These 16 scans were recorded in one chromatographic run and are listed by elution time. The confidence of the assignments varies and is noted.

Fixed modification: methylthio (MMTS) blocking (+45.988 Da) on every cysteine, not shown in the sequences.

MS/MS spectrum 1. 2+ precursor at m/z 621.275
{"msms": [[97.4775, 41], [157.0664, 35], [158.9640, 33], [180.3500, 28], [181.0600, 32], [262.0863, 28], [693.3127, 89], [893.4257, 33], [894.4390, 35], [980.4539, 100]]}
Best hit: NM(+15.99)STVNSTESR
Confidence: 90%
Alternatives: nothing close
Annotation: 693.3127 is y6+ | 893.4257 is y8+ | 980.4539 is y9+ | 262.0863 is b2+

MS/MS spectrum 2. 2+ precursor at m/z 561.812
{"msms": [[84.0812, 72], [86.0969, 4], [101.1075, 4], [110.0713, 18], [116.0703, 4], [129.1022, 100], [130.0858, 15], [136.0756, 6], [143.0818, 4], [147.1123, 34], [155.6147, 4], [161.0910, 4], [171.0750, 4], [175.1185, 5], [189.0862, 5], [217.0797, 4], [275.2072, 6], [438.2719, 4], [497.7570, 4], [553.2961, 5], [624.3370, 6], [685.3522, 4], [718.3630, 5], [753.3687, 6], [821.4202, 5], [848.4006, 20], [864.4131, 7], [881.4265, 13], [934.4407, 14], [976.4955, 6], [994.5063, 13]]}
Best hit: KLQEDAYKK
Confidence: 99%
Alternatives: nothing close
Annotation: 147.1123 is y1+ | 275.2072 is y2+ | 438.2719 is y3+ | 624.3370 is y5+ | 753.3687 is y6+ | 881.4265 is y7+ | 994.5063 is y8+ | 497.7570 is y8++ | 685.3522 is b6+ | 848.4006 is b7+ | 976.4955 is b8+ | 129.1022 is y1-H2O+ | 130.0858 is y1-NH3+ | 864.4131 is y7-NH3+ | 101.1075 is a1+ | 553.2961 is p-NH3++ | 84.0812 is imm(K-NH3) | 86.0969 is imm(L/I) | 136.0756 is imm(Y)

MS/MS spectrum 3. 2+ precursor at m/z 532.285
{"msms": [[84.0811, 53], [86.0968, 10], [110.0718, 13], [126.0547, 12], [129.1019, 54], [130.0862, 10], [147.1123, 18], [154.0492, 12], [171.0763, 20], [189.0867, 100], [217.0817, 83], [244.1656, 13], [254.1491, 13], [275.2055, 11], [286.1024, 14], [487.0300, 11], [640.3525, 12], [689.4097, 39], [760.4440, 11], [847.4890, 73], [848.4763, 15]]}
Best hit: SESATAEIKK
Confidence: 99%
Alternatives: nothing close
Annotation: 147.1123 is y1+ | 275.2055 is y2+ | 689.4097 is y6+ | 760.4440 is y7+ | 847.4890 is y8+ | 217.0817 is b2+ | 129.1019 is y1-H2O+ | 130.0862 is y1-NH3+ | 286.1024 is b3-H2O+ | 189.0867 is a2+ | 84.0811 is imm(K-NH3) | 86.0968 is imm(L/I)

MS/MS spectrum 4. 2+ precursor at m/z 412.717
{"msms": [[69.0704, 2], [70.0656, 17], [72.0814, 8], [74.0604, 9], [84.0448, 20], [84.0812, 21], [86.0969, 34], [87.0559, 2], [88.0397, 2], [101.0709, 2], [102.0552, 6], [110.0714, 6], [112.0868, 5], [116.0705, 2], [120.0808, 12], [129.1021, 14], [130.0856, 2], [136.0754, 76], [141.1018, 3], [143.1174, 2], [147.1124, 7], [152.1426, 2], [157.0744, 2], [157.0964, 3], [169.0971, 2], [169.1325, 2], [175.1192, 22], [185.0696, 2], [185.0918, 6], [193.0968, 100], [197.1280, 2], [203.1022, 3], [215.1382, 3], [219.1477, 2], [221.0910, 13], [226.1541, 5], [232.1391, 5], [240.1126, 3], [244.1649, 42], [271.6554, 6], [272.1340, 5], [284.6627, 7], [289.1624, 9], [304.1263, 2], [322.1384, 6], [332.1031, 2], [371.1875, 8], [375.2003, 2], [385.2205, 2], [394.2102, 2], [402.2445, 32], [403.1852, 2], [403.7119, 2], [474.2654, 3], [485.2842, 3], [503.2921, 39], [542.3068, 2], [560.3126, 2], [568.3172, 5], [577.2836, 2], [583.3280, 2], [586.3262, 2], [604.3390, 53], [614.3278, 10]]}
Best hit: GYTTLNR
Confidence: 99%
Alternatives: nothing close
Annotation: 175.1192 is y1+ | 289.1624 is y2+ | 402.2445 is y3+ | 503.2921 is y4+ | 604.3390 is y5+ | 221.0910 is b2+ | 322.1384 is b3+ | 272.1340 is y2-NH3+ | 385.2205 is y3-NH3+ | 485.2842 is y4-H2O+ | 586.3262 is y5-H2O+ | 375.2003 is y6-H2O++ | 304.1263 is b3-H2O+ | 193.0968 is a2+ | 403.7119 is p-H2O++ | 185.0918 is int TT-H2O | 197.1280 is int TL-H2O | 203.1022 is int TT | 215.1382 is int TL | 74.0604 is imm(T) | 86.0969 is imm(L/I) | 87.0559 is imm(N) | 112.0868 is imm(R-NH3) | 136.0754 is imm(Y)

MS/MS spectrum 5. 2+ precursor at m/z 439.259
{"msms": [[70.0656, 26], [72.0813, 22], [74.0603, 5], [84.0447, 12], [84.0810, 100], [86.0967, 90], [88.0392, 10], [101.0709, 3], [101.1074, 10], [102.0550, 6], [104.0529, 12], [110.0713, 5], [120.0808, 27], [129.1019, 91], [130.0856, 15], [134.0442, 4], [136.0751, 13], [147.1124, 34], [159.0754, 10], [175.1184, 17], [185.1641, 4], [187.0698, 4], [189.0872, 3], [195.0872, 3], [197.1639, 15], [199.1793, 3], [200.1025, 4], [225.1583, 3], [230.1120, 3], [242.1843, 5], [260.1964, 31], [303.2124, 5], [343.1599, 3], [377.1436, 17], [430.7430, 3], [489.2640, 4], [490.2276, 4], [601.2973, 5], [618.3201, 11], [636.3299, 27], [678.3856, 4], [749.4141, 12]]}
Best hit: KIFNDLK
Confidence: 99%
Alternatives: nothing close
Annotation: 147.1124 is y1+ | 260.1964 is y2+ | 489.2640 is y4+ | 636.3299 is y5+ | 749.4141 is y6+ | 242.1843 is b2+ | 618.3201 is b5+ | 129.1019 is y1-H2O+ | 130.0856 is y1-NH3+ | 225.1583 is b2-NH3+ | 601.2973 is b5-NH3+ | 101.1074 is a1+ | 430.7430 is p-NH3++ | 343.1599 is int NDL | 377.1436 is int FND | 490.2276 is int IFND | 84.0810 is imm(K-NH3) | 86.0967 is imm(L/I) | 88.0392 is imm(D) | 120.0808 is imm(F)

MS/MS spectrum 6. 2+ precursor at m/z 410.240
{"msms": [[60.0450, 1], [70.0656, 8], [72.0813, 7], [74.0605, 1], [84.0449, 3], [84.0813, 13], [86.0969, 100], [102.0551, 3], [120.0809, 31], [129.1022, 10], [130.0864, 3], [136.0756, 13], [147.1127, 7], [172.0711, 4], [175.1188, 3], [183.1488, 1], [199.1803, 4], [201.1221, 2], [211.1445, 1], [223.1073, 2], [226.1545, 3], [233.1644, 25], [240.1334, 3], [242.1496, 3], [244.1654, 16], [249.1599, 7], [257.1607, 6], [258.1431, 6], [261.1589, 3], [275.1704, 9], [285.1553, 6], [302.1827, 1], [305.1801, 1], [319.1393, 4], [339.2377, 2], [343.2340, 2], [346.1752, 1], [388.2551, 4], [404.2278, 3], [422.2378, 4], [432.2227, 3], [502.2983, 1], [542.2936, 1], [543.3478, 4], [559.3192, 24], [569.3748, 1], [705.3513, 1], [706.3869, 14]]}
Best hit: LFGNIQK
Confidence: 99%
Alternatives: nothing close
Annotation: 147.1127 is y1+ | 275.1704 is y2+ | 388.2551 is y3+ | 502.2983 is y4+ | 559.3192 is y5+ | 706.3869 is y6+ | 261.1589 is b2+ | 432.2227 is b4+ | 129.1022 is y1-H2O+ | 130.0864 is y1-NH3+ | 257.1607 is y2-H2O+ | 258.1431 is y2-NH3+ | 542.2936 is y5-NH3+ | 233.1644 is a2+ | 404.2278 is a4+ | 172.0711 is int GN | 242.1496 is int IQ | 285.1553 is int GNI | 319.1393 is int FGN | 84.0449 is imm(Q-NH3) | 84.0813 is imm(K-NH3) | 86.0969 is imm(L/I) | 120.0809 is imm(F)

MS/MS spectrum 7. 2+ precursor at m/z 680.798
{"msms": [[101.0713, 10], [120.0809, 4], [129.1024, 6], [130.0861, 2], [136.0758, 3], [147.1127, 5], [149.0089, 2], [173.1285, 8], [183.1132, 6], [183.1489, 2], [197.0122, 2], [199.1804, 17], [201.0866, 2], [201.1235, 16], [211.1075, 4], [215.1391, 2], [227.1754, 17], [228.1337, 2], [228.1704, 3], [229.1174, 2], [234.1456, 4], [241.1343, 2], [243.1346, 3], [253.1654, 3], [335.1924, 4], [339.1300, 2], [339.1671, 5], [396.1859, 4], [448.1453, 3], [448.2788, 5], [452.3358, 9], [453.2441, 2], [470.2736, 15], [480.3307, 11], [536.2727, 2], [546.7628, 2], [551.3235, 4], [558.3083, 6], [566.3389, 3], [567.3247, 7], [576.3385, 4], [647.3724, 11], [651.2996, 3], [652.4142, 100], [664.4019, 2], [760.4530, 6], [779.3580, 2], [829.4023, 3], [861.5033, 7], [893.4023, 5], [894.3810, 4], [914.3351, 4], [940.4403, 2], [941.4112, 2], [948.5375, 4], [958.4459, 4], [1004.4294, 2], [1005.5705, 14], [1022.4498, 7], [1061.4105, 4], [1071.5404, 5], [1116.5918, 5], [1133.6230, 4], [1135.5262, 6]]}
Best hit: SIVFTNDSSCNK
Confidence: 90%
Alternatives: nothing close
Annotation: 147.1127 is y1+ | 914.3351 is y8+ | 1061.4105 is y9+ | 201.1235 is b2+ | 129.1024 is y1-H2O+ | 130.0861 is y1-NH3+ | 183.1132 is b2-H2O+ | 173.1285 is a2+ | 120.0809 is imm(F)

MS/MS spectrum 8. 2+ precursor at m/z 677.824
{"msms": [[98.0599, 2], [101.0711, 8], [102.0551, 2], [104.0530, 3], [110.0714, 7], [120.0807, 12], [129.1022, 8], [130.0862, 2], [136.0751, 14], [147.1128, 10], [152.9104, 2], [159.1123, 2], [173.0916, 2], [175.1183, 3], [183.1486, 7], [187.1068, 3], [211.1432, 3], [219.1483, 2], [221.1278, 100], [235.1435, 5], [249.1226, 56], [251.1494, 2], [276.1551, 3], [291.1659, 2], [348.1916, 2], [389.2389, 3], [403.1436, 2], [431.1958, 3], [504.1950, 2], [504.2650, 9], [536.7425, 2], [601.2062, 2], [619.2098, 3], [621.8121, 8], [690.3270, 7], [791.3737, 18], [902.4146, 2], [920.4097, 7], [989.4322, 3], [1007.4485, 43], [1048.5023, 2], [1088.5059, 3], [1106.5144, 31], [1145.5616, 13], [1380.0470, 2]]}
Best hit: TFVSETADDIEK
Confidence: 99%
Alternatives: nothing close
Annotation: 147.1128 is y1+ | 276.1551 is y2+ | 389.2389 is y3+ | 504.2650 is y4+ | 690.3270 is y6+ | 791.3737 is y7+ | 920.4097 is y8+ | 1007.4485 is y9+ | 1106.5144 is y10+ | 249.1226 is b2+ | 348.1916 is b3+ | 129.1022 is y1-H2O+ | 130.0862 is y1-NH3+ | 902.4146 is y8-H2O+ | 989.4322 is y9-H2O+ | 1088.5059 is y10-H2O+ | 221.1278 is a2+ | 159.1123 is int VS-CO | 173.0916 is int TA | 187.1068 is int VS | 403.1436 is int TADD | 102.0551 is imm(E) | 120.0807 is imm(F)

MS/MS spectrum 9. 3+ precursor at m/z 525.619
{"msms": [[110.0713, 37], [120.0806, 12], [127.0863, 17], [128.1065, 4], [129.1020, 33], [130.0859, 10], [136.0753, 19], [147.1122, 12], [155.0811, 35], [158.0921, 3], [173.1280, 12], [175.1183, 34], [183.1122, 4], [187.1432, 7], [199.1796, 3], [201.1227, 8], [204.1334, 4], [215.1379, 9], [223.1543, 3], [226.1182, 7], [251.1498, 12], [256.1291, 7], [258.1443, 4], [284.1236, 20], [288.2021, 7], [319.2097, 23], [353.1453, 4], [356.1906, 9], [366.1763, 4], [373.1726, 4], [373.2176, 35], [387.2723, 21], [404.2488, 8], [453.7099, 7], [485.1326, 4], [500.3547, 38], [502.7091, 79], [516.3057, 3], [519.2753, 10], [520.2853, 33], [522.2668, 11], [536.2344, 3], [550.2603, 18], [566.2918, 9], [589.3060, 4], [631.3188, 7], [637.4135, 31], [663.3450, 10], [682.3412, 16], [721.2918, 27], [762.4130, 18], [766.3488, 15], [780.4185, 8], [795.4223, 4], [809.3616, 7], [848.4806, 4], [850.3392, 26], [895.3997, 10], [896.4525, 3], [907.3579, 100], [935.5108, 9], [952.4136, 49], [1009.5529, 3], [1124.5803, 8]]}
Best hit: VTLHDITLYDKEK
Confidence: 99%
Alternatives: nothing close
Annotation: 147.1122 is y1+ | 404.2488 is y3+ | 519.2753 is y4+ | 682.3412 is y5+ | 795.4223 is y6+ | 1009.5529 is y8+ | 1124.5803 is y9+ | 631.3188 is y10++ | 201.1227 is b2+ | 566.2918 is b5+ | 780.4185 is b7+ | 129.1020 is y1-H2O+ | 130.0859 is y1-NH3+ | 258.1443 is y2-H2O+ | 183.1122 is b2-H2O+ | 762.4130 is b7-H2O+ | 173.1280 is a2+ | 110.0713 is imm(H) | 136.0753 is imm(Y)

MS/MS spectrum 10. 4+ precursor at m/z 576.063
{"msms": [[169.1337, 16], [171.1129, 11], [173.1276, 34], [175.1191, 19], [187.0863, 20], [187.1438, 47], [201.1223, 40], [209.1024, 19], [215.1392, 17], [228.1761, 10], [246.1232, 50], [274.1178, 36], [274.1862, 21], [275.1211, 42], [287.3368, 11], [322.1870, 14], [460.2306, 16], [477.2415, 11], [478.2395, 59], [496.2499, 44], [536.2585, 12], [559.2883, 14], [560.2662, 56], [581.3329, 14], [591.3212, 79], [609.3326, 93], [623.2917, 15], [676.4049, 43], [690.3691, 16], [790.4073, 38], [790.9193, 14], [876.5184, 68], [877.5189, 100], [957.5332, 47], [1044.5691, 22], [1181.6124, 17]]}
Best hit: HALSSLLGGANVHSPAVLNNTTK
Confidence: 90%
Alternatives: nothing close
Annotation: 690.3691 is y6+ | 957.5332 is y9+ | 1044.5691 is y10+ | 1181.6124 is y11+ | 591.3212 is y11++ | 790.4073 is y16++ | 209.1024 is b2+ | 322.1870 is b3+ | 496.2499 is b5+ | 609.3326 is b6+ | 559.2883 is y5-H2O+ | 560.2662 is y5-NH3+ | 478.2395 is b5-H2O+ | 171.1129 is int LG | 173.1276 is int LS-CO | 201.1223 is int LS

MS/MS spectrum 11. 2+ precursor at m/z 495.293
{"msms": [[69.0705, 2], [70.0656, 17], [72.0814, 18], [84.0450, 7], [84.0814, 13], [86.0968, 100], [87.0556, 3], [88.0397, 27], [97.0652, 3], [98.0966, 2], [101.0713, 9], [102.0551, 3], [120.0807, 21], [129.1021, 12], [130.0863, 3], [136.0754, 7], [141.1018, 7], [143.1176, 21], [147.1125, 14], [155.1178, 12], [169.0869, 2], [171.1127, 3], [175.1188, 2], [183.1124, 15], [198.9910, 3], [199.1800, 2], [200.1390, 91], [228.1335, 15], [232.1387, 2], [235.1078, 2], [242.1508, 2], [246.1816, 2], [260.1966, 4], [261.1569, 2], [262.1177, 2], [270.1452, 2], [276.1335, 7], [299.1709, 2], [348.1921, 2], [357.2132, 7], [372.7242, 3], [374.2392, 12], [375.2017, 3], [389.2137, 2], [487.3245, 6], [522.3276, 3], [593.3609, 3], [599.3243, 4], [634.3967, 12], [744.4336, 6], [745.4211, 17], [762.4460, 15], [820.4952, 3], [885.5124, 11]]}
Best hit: NIQFINLK
Confidence: 99%
Alternatives: nothing close
Annotation: 147.1125 is y1+ | 260.1966 is y2+ | 374.2392 is y3+ | 487.3245 is y4+ | 634.3967 is y5+ | 762.4460 is y6+ | 228.1335 is b2+ | 129.1021 is y1-H2O+ | 130.0863 is y1-NH3+ | 357.2132 is y3-NH3+ | 745.4211 is y6-NH3+ | 599.3243 is b5-NH3+ | 87.0556 is a1+ | 200.1390 is a2+ | 242.1508 is int IQ | 261.1569 is int FI | 276.1335 is int QF | 375.2017 is int FIN | 84.0450 is imm(Q-NH3) | 84.0814 is imm(K-NH3) | 86.0968 is imm(L/I) | 101.0713 is imm(Q) | 120.0807 is imm(F)

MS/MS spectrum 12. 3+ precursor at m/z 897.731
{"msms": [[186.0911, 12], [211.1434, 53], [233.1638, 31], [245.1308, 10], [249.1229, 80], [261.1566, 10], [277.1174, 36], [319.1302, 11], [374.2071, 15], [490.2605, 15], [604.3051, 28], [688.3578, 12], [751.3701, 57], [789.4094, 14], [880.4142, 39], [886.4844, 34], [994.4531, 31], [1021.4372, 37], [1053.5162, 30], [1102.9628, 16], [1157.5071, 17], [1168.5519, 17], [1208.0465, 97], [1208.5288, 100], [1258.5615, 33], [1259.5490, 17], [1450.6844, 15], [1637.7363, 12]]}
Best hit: FEPLYPREEEEDYNEFNSIDR
Confidence: 90%
Alternatives: nothing close
Annotation: 490.2605 is y4+ | 604.3051 is y5+ | 751.3701 is y6+ | 880.4142 is y7+ | 994.4531 is y8+ | 1157.5071 is y9+ | 1021.4372 is y16++ | 1102.9628 is y17++ | 1208.0465 is y19++ | 277.1174 is b2+ | 249.1229 is a2+ | 211.1434 is int PL | 374.2071 is int PLY

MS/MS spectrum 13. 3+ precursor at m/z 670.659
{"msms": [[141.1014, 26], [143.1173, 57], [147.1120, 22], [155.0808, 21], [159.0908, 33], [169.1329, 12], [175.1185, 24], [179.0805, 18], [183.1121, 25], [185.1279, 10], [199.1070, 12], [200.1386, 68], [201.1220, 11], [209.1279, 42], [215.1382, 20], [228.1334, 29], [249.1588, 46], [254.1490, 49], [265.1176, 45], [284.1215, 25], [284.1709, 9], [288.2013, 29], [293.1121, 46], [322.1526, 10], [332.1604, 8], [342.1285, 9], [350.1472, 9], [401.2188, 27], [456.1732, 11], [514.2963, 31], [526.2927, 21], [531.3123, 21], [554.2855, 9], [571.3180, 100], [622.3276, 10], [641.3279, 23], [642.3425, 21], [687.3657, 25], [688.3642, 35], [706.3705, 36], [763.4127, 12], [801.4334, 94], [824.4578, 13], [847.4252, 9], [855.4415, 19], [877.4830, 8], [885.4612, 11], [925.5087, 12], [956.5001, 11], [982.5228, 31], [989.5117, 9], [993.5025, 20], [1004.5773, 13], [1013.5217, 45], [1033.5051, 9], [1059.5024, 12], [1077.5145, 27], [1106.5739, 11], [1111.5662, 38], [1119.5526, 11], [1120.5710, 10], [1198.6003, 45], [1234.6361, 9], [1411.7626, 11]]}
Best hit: GIYEYWGQGTTLDELHK
Confidence: 99%
Alternatives: nothing close
Annotation: 147.1120 is y1+ | 284.1709 is y2+ | 526.2927 is y4+ | 641.3279 is y5+ | 956.5001 is y8+ | 1013.5217 is y9+ | 1198.6003 is y11+ | 143.1173 is a2+ | 159.0908 is imm(W)

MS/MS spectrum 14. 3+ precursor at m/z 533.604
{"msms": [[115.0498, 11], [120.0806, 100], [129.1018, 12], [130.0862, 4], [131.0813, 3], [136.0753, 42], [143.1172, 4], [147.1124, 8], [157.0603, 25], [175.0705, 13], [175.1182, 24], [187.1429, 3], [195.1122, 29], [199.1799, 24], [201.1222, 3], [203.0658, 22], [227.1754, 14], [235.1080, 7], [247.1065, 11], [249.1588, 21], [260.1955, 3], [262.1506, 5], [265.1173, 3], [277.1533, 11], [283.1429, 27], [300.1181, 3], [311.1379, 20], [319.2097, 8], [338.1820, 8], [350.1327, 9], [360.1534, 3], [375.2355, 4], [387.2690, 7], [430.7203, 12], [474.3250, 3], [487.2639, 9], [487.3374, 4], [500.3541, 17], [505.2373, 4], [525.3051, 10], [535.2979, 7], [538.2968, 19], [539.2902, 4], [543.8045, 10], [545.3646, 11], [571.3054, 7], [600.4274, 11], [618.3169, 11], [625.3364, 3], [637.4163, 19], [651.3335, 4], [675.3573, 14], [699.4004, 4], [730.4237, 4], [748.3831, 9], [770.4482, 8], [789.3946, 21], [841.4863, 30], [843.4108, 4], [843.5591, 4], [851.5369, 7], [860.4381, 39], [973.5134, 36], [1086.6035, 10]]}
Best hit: SDFYILANHYLSR
Confidence: 99%
Alternatives: nothing close
Annotation: 175.1182 is y1+ | 262.1506 is y2+ | 375.2355 is y3+ | 538.2968 is y4+ | 675.3573 is y5+ | 338.1820 is y5++ | 789.3946 is y6+ | 860.4381 is y7+ | 430.7203 is y7++ | 973.5134 is y8+ | 487.2639 is y8++ | 1086.6035 is y9+ | 543.8045 is y9++ | 625.3364 is y10++ | 203.0658 is b2+ | 350.1327 is b3+ | 843.4108 is y7-NH3+ | 535.2979 is y9-NH3++ | 175.0705 is a2+ | 199.1799 is int IL-CO | 201.1222 is int LS | 227.1754 is int IL | 249.1588 is int YI-CO | 277.1533 is int YI | 283.1429 is int FY-CO | 311.1379 is int FY | 120.0806 is imm(F) | 136.0753 is imm(Y)

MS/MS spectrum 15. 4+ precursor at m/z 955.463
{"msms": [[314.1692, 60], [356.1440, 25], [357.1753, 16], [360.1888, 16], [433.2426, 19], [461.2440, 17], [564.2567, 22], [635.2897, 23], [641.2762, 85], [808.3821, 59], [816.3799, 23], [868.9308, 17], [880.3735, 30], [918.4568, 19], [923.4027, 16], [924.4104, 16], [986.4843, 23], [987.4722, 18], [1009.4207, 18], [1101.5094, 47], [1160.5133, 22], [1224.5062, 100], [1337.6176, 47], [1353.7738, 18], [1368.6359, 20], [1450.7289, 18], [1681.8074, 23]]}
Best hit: LNESPLQGTNKPGISEAFISNVNAISQENMANM(+15.99)QR
Confidence: 60%
Alternatives: nothing close
Annotation: 564.2567 is y4+ | 635.2897 is y5+ | 880.3735 is y7+ | 1009.4207 is y8+ | 1224.5062 is y10+ | 357.1753 is b3+ | 868.9308 is b17++ | 816.3799 is y7-CH4SO+ | 1160.5133 is y10-CH4SO+

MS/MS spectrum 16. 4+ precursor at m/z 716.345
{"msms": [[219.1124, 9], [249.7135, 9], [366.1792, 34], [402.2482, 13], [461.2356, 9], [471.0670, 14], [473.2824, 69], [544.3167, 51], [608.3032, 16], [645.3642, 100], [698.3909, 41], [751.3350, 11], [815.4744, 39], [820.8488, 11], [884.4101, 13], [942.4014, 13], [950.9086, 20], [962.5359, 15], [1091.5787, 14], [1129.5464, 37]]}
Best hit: EQNHIEFDKDDADTLEFVATAANIR
Confidence: 90%
Alternatives: nothing close
Annotation: 402.2482 is y3+ | 473.2824 is y4+ | 544.3167 is y5+ | 645.3642 is y6+ | 815.4744 is y8+ | 962.5359 is y9+ | 1091.5787 is y10+ | 751.3350 is b6+ | 950.9086 is b16++ | 698.3909 is y7-H2O+ | 820.8488 is b14-H2O++ | 942.4014 is b16-NH3++

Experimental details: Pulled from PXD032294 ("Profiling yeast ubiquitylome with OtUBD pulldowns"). Biological source: Saccharomyces cerevisiae. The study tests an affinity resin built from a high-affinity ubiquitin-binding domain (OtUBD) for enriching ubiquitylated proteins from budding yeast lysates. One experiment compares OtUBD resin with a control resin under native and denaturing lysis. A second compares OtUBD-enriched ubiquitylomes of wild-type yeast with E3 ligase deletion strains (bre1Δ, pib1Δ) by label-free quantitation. Recorded for this sample: material: whole cell lysate, affinity pulldown eluate; medium: YPD; time: mid-exponential phase. The protease here was trypsin. MS instrument: Q Exactive.